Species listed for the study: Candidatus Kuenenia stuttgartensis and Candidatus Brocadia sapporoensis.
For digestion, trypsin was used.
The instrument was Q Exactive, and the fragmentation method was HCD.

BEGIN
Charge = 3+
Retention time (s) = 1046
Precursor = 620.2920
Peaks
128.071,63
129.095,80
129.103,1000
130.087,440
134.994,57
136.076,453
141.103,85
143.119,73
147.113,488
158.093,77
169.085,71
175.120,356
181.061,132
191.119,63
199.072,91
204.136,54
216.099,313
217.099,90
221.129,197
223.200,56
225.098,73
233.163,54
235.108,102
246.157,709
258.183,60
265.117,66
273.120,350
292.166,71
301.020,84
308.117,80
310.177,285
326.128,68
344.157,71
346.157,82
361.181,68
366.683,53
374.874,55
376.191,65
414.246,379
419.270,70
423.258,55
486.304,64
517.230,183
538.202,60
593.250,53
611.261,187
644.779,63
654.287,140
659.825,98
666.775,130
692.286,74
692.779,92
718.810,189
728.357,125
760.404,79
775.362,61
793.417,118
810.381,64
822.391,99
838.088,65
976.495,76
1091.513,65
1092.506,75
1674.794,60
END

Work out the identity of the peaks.
y1-18	129.103
y1-17	130.087
imm Y	136.076
y1	147.113
b2-17	199.072
b2	216.099
b3	273.120
y2-18	292.166
y2	310.177
GMH internal	326.128
y3	423.258
b12^2+	654.287
y11^2+	659.825
b13^2+	718.810
y12^2+	728.357
y6	760.404
y14^2+	822.391

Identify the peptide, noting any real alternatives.
  SQGMHSEADRHAEIYK (prob. 0.99)

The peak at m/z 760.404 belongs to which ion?
Assignment for m/z 760.404: y6, i.e. the last 6 residues (HAEIYK), charge 1+.